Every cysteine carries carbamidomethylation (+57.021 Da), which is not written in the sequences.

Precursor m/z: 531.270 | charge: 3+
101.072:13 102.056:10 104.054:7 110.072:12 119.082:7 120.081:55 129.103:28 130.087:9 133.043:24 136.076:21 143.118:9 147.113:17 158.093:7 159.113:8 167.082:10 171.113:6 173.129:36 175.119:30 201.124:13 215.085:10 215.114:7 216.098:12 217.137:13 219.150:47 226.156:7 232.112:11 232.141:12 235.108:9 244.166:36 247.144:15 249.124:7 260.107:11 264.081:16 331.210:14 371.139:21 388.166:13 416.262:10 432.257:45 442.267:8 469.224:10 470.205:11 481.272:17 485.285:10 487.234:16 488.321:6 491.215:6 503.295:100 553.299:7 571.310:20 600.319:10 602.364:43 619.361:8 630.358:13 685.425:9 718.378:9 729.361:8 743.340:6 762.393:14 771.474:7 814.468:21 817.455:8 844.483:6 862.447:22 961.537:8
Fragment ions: y1 = 175.119, y2 = 232.141, y3 = 331.210, y4 = 432.257, y5 = 503.295, y6 = 602.364, y7 = 762.393, b2 = 260.107, b3 = 388.166, b4 = 487.234, b5 = 600.319, b6 = 729.361, y1-NH3 = 158.093, y2-NH3 = 215.114, y5-H2O = 485.285, b3-NH3 = 371.139, b4-H2O = 469.224, b4-NH3 = 470.205, a1 = 101.072, a2 = 232.112, imm. E = 102.056, imm. M = 104.054, imm. C(cam) = 133.043
Peptide call: QMQVLETCVATVGR [99%]
PTMs: only the fixed ones
Calculated mass: 1590.7858 Da
Matched intensity: 43%
Backbone bonds with an ion: 12 of 13
From protein: Large ribosomal subunit protein uL2m (MRPL2, Q5T653)
Species: Homo sapiens
Order taken from the database: Q1-M2

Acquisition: Species sampled: Homo sapiens. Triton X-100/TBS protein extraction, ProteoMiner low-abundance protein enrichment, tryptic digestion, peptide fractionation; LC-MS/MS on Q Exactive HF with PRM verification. The sample: material: bladder tissue; method: LC-MS/MS, Q Exactive HF. The enzyme used for digestion was trypsin. Fragmentation = HCD.